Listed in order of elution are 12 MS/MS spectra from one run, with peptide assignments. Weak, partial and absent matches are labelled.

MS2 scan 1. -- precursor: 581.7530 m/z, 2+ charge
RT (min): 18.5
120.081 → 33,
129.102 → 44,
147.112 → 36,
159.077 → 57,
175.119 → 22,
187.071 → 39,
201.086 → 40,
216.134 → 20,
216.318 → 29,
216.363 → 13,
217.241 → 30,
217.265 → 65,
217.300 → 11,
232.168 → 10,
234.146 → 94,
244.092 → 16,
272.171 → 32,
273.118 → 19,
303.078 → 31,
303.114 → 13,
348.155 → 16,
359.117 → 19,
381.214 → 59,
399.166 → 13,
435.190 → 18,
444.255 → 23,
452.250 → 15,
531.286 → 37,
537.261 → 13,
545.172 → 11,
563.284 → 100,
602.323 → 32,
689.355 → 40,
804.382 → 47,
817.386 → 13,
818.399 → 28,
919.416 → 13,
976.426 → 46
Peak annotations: 175.119 is y1, 272.171 is y2, 444.255 is y4, 531.286 is y5, 602.323 is y6, 689.355 is y7, 804.382 is y8, 919.416 is y9, 976.426 is y10, 187.071 is b2, 244.092 is b3, 359.117 is b4, 159.077 is a2
Call: DAGN[Deamidated]DSASTAPR
Posterior probability: 99%
Competing matches: none close
Error: +1.4 ppm | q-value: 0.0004 | Species: Homo sapiens

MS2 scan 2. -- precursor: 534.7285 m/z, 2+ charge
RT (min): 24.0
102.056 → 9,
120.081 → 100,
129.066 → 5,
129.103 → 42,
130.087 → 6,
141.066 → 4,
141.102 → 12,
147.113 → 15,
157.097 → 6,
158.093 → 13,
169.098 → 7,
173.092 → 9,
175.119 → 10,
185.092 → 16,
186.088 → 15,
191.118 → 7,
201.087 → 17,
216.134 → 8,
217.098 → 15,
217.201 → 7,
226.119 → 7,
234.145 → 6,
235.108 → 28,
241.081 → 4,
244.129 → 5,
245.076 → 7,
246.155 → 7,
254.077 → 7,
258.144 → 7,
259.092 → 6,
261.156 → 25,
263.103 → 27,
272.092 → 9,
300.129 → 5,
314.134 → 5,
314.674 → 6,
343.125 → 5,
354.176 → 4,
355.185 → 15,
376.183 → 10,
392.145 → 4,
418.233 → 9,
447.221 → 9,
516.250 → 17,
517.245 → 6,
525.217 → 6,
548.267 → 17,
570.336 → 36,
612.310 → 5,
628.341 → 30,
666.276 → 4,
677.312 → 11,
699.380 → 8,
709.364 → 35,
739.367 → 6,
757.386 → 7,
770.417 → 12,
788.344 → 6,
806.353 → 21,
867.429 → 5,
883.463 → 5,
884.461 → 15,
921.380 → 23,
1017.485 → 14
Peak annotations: 147.113 is y1, 261.156 is y2, 376.183 is y3, 447.221 is y4, 548.267 is y5, 677.312 is y6, 806.353 is y7, 921.380 is y8, 263.103 is b2, 392.145 is b3, 129.103 is y1-18, 130.087 is y1-17, 244.129 is y2-17, 788.344 is y7-18, 235.108 is a2, 102.056 is Imm-E, 120.081 is Imm-F
Call: FDEETAN[Deamidated]NK
Posterior probability: 95%
Competing matches: none close
Error: +1.6 ppm | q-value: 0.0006 | Species: Homo sapiens

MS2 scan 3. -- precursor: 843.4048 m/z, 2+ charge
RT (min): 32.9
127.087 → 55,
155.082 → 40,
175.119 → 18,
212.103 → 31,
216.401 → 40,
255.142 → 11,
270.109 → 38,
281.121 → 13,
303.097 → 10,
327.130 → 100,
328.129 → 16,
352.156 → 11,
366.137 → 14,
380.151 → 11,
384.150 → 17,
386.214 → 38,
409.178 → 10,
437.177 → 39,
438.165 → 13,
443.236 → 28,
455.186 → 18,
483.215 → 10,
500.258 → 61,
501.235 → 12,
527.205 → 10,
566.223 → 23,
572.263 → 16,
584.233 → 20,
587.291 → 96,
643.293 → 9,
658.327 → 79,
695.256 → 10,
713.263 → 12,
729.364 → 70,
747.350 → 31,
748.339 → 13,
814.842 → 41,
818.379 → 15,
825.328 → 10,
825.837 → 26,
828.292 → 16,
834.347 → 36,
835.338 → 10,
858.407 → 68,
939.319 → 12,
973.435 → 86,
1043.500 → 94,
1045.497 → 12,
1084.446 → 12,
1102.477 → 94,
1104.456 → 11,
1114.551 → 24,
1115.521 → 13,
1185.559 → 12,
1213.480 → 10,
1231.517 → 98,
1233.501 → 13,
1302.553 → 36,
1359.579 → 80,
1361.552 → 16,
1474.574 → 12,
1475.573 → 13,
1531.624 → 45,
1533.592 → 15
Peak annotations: 747.350 is y7, 818.379 is y8, 1043.500 is y10, 1114.551 is y11, 1185.559 is y12, 501.235 is b5, 572.263 is b6, 643.293 is b7, 483.215 is b5-18
Call: AATEQAAPQAPASSEEK
Posterior probability: 70%
Competing matches: none of these (30%)

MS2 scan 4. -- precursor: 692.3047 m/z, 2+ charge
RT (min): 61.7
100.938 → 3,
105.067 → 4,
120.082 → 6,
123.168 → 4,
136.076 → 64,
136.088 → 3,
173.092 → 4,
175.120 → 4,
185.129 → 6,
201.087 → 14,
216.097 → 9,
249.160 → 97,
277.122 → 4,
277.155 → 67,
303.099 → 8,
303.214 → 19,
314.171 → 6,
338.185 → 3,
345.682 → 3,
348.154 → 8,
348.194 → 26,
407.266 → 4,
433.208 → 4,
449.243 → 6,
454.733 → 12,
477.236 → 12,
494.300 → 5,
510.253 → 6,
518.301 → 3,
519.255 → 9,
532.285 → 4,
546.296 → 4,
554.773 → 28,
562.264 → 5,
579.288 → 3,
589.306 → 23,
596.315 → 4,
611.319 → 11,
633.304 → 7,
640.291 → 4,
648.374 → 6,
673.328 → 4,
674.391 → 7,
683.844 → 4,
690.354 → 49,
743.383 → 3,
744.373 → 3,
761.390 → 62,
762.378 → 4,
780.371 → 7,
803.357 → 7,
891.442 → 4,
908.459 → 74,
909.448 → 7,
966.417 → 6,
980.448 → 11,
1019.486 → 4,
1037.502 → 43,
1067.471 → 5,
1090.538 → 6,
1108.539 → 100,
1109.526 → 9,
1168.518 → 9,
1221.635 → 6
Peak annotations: 175.120 is y1, 338.185 is y2, 640.291 is y5, 803.357 is y6, 966.417 is y7, 1067.471 is y8, 1168.518 is y9, 216.097 is b2, 136.076 is Imm-Y
Call: SQTTYYAQCYR
Posterior probability: 65%
Competing matches: none of these (35%)

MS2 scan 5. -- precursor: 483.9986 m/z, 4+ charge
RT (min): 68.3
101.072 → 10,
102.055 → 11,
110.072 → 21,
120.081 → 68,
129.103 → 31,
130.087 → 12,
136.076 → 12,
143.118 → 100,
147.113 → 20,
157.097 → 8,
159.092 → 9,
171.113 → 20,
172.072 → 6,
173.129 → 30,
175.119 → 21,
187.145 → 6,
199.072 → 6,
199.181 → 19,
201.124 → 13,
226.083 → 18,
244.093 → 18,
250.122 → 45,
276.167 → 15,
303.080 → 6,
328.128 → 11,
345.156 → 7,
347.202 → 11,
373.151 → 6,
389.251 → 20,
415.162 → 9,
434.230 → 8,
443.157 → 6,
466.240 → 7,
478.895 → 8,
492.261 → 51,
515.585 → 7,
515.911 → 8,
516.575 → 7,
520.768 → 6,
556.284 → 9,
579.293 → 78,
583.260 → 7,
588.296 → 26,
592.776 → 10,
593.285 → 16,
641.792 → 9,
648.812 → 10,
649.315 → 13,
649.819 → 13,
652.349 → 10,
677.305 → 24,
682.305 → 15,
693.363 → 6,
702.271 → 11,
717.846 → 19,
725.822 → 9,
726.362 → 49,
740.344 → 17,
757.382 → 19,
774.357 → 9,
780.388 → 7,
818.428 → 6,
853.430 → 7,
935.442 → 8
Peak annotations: 147.113 is y1, 250.122 is y2, 592.776 is y11^2, 649.315 is y12^2, 717.846 is y13^2, 478.895 is y13^3, 588.296 is y16^3, 171.113 is b2, 129.103 is y1-18, 130.087 is y1-17, 143.118 is a2, 466.240 is internal SLQH, 101.072 is Imm-Q, 110.072 is Imm-H, 649.819 is y12^2 isotope
Call: GLSLQHIGRPHSGIDDCK
Posterior probability: 85%
Competing matches: none of these (15%)
Error: +0.9 ppm | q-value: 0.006 | Species: Homo sapiens

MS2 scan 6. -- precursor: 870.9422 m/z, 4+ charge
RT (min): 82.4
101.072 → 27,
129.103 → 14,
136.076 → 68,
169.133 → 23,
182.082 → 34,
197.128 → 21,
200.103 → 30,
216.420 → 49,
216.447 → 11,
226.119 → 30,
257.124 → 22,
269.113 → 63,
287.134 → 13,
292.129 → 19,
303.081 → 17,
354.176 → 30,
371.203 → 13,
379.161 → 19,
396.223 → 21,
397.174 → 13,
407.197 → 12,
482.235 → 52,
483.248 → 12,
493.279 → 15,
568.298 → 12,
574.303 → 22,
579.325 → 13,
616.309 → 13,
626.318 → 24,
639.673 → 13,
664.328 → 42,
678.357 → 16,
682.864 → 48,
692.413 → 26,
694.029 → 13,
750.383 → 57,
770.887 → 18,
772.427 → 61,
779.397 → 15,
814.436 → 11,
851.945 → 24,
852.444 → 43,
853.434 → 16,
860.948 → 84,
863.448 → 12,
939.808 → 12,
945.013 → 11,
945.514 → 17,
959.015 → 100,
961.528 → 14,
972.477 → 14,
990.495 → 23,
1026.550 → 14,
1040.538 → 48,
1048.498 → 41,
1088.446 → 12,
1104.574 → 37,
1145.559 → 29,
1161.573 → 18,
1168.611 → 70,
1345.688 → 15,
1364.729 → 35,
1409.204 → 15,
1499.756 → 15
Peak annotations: 182.082 is y1, 269.113 is y2, 397.174 is y3, 664.328 is y6, 1048.498 is y9, 1145.559 is y10, 626.318 is b10^2, 1364.729 is b11, 682.864 is b11^2, 860.948 is b15^2, 574.303 is b15^3, 959.015 is b17^2, 639.673 is b17^3, 1040.538 is b18^2, 694.029 is b18^3, 1104.574 is b19^2, 1168.611 is b20^2, 779.397 is b20^3, 1409.204 is b24^2, 939.808 is b24^3, 379.161 is y3-18, 863.448 is b7-17, 851.945 is b15-18^2, 852.444 is b15-17^2, 169.133 is internal PV-28, 197.128 is internal PV, 200.103 is internal AQ, 226.119 is internal QP, 257.124 is internal QQ, 287.134 is internal AQS, 292.129 is internal YQ, 354.176 is internal QQP, 396.223 is internal QPVA, 482.235 is internal QQQP, 616.309 is internal PVYQQ, 678.357 is internal PQQQPV, 101.072 is Imm-Q, 136.076 is Imm-Y
Call: RPLEQQQPHHIPTSAPVYQQPQQQPVAQSY
Posterior probability: 90%
Competing matches: none close
Error: +1.8 ppm | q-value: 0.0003 | Species: Homo sapiens

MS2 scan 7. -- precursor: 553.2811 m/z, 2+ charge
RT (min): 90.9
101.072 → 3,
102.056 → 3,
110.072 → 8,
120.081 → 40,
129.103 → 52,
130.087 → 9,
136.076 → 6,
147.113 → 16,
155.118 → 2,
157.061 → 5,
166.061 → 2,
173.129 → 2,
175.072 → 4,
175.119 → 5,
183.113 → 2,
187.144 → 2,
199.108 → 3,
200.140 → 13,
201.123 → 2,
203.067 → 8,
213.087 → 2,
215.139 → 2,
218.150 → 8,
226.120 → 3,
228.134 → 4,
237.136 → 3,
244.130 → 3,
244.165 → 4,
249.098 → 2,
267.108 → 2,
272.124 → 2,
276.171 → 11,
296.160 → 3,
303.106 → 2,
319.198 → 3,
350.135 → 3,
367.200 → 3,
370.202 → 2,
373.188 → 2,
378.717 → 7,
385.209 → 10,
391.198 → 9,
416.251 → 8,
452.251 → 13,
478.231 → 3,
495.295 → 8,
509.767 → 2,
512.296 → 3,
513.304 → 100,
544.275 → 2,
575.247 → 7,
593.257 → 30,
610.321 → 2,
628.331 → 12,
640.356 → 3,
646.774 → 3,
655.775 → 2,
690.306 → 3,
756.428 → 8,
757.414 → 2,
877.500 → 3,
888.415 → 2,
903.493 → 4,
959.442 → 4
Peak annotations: 147.113 is y1, 218.150 is y2, 319.198 is y3, 416.251 is y4, 513.304 is y5, 628.331 is y6, 756.428 is y7, 378.717 is y7^2, 903.493 is y8, 452.251 is y8^2, 509.767 is y9^2, 203.067 is b2, 350.135 is b3, 478.231 is b4, 593.257 is b5, 690.306 is b6, 888.415 is b8, 959.442 is b9, 129.103 is y1-18, 130.087 is y1-17, 200.140 is y2-18, 201.123 is y2-17, 495.295 is y5-18, 610.321 is y6-18, 370.202 is y7-17^2, 575.247 is b5-18, 175.072 is a2, 544.275 is p-18^2, 199.108 is internal PT, 213.087 is internal DP, 244.130 is internal KD, 276.171 is internal FK, 296.160 is internal PPT, 367.200 is internal PPTA, 391.198 is internal DFK, 120.081 is Imm-F
Call: SDFKDPPTAK
Posterior probability: 99%
Competing matches: none close
Error: +2.3 ppm | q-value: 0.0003 | Species: Homo sapiens

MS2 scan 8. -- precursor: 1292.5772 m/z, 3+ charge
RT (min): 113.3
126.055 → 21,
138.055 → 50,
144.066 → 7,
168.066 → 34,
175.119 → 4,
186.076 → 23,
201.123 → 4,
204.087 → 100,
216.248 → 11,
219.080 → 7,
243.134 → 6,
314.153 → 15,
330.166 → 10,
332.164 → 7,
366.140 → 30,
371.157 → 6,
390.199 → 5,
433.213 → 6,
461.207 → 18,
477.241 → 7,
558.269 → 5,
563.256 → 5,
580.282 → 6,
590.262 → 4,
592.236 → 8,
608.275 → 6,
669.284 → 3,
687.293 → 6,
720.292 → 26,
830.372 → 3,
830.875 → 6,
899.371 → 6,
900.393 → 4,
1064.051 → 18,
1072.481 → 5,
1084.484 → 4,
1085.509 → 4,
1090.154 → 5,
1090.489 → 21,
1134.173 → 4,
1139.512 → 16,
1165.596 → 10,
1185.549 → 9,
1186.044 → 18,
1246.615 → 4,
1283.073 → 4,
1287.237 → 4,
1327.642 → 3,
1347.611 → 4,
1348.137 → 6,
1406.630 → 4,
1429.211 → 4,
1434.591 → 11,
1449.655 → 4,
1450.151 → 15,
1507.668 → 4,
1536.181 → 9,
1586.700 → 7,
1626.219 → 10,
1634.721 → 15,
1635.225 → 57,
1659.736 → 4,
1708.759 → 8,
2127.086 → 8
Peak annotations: 175.119 is y1, 592.236 is y4, 720.292 is y5, 1434.591 is y12, 1659.736 is y14, 830.372 is y14^2, 1185.549 is y22^2, 1449.655 is y27^2, 1634.721 is y31^2, 219.080 is b2, 332.164 is b3, 461.207 is b4, 608.275 is b5, 900.393 is y16-18^2, 1283.073 is y24-17^2, 1626.219 is y31-17^2, 314.153 is b3-18, 590.262 is b5-18, 433.213 is a4, 580.282 is a5, 330.166 is internal SLE, 371.157 is internal PTGD, 830.875 is y14^2 isotope, 1186.044 is y22^2 isotope
Call: MSLEFPTGDSTQPN[Deamidated]GGLSHTGTPKPSGVQMDQPC[Carbamidomethyl]C[Carbamidomethyl]R
Posterior probability: 85%
Competing matches: none of these (15%)
Error: +2.0 ppm | Species: Homo sapiens

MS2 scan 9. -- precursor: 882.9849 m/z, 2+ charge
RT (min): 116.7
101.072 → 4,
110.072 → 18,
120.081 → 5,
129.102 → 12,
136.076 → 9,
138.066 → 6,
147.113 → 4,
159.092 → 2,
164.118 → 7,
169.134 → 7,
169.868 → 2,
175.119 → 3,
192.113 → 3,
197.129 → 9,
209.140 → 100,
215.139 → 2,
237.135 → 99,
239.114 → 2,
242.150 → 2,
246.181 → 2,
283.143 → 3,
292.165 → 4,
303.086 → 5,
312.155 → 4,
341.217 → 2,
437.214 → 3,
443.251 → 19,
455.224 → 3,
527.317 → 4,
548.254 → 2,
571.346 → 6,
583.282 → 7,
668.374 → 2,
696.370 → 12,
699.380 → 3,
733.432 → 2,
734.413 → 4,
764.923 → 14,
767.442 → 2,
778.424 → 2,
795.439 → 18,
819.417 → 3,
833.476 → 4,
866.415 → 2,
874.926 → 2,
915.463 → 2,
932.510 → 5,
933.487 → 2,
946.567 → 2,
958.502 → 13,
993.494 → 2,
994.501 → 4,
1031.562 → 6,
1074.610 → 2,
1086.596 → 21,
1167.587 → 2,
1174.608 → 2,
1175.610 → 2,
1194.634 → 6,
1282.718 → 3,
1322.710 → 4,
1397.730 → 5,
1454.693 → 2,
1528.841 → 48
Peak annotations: 443.251 is y4, 571.346 is y5, 734.413 is y6, 833.476 is y7, 946.567 is y8, 1074.610 is y9, 1528.841 is y15, 764.923 is y15^2, 237.135 is b2, 819.417 is b9, 932.510 is b10, 1031.562 is b11, 1194.634 is b12, 1322.710 is b13, 915.463 is b10-17, 209.140 is a2, 169.134 is internal VP-28, 197.129 is internal VP, 242.150 is internal QI, 292.165 is internal YK, 312.155 is internal PVD, 341.217 is internal VQI, 455.224 is internal PGGGSV, 101.072 is Imm-Q, 110.072 is Imm-H, 136.076 is Imm-Y
Call: HVPGGGSVQIVYKPVDL
Posterior probability: 85%
Competing matches: none of these (15%)
Error: -1.0 ppm | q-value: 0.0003 | Species: Homo sapiens

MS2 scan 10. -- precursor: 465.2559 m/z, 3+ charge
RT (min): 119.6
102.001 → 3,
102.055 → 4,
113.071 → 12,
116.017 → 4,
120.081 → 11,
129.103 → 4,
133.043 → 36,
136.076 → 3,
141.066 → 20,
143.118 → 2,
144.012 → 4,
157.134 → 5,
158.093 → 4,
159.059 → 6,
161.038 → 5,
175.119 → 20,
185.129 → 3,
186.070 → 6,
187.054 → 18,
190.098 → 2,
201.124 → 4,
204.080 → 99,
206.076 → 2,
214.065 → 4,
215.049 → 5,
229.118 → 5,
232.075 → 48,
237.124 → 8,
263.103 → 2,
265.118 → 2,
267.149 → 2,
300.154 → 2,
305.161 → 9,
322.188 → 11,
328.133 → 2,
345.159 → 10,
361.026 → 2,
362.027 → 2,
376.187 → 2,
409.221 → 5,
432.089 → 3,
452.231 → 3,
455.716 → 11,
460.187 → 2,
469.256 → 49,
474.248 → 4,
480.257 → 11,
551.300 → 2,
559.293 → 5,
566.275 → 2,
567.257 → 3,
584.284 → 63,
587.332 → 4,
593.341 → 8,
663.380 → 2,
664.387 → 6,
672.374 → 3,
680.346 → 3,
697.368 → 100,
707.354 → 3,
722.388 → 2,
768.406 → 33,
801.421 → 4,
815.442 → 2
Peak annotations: 175.119 is y1, 409.221 is y3, 480.257 is y4, 593.341 is y5, 722.388 is y6, 559.293 is b5, 672.374 is b6, 801.421 is b7, 158.093 is y1-17, 102.055 is Imm-E, 136.076 is Imm-Y
Call: KMALDIEIAAYR
Posterior probability: 80%
Competing matches: none of these (20%)

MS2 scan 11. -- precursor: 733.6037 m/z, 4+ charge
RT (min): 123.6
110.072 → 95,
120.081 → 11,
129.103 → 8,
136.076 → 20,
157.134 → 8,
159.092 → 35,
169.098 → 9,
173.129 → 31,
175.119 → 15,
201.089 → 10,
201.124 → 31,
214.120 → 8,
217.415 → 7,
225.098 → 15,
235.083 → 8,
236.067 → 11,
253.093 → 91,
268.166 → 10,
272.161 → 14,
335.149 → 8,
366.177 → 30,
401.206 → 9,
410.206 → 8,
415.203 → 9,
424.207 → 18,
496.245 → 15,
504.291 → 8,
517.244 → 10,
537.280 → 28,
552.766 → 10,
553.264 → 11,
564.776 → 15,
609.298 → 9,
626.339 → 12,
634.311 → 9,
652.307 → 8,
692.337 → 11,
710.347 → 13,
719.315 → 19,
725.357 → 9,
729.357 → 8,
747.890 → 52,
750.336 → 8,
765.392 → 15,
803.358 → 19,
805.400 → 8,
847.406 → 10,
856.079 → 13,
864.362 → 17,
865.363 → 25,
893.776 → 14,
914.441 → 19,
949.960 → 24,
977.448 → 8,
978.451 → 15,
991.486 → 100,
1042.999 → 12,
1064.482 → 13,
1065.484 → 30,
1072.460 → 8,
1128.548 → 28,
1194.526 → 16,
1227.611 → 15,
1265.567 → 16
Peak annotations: 175.119 is y1, 537.280 is y5, 652.307 is y6, 765.392 is y7, 991.486 is y9, 496.245 is y9^2, 1128.548 is y10, 564.776 is y10^2, 1227.611 is y11, 747.890 is y14^2, 805.400 is y15^2, 914.441 is y17^2, 949.960 is y18^2, 1042.999 is y19^2, 856.079 is y24^3, 893.776 is y25^3, 253.093 is b2, 366.177 is b3, 609.298 is b6, 710.347 is b7, 847.406 is b8, 424.207 is b8^2, 517.244 is b9^2, 552.766 is b10^2, 719.315 is b13^2, 803.358 is b15^2, 235.083 is b2-18, 692.337 is b7-18, 415.203 is b8-18^2, 225.098 is a2, 169.098 is internal PA, 268.166 is internal PAV, 504.291 is internal PAVVH, 110.072 is Imm-H, 136.076 is Imm-Y, 159.092 is Imm-W, 553.264 is b10^2 isotope
Call: DHLTAATHWASMDPAVVHPELN[Deamidated]GAAYR
Posterior probability: 98%
Competing matches: none close
Error: +3.0 ppm | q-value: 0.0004 | Species: Homo sapiens

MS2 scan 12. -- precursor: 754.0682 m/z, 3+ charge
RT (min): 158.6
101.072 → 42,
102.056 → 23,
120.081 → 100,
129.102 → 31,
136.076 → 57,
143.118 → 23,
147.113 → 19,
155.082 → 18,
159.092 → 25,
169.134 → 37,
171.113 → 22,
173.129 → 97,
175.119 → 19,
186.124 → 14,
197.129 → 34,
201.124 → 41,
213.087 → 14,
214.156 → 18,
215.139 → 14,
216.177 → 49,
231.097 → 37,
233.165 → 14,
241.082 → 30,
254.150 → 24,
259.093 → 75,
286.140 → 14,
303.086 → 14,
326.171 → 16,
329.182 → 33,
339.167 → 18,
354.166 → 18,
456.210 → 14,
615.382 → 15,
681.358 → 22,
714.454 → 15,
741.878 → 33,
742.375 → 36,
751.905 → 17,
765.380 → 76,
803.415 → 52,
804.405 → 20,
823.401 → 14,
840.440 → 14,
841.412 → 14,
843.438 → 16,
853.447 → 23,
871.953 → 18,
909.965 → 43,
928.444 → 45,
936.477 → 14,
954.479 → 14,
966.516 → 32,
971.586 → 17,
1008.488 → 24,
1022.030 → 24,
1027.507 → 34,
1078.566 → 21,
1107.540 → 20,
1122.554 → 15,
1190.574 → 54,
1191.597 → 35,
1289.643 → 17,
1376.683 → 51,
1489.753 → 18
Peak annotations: 175.119 is y1, 615.382 is y5, 714.454 is y6, 971.586 is y8, 751.905 is y13^2, 803.415 is y14^2, 909.965 is y16^2, 966.516 is y17^2, 201.124 is b2, 329.182 is b3, 823.401 is b15^2, 1022.030 is y18-17^2, 928.444 is b17-18^2, 173.129 is a2, 101.072 is Imm-Q, 102.056 is Imm-E
Call: TVQLNVCSSEEVEKVVEIVR
Posterior probability: 90%
Competing matches: none close
Error: +2.1 ppm | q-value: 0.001 | Species: Homo sapiens

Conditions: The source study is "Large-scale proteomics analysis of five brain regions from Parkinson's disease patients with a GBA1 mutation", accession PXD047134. The biological material was derived from Homo sapiens. The sample: material: brain tissue; clinical group: idiopathic Parkinson's disease. For digestion, trypsin was used. Tandem mass spectra were obtained on Q Exactive HF by means of HCD fragmentation.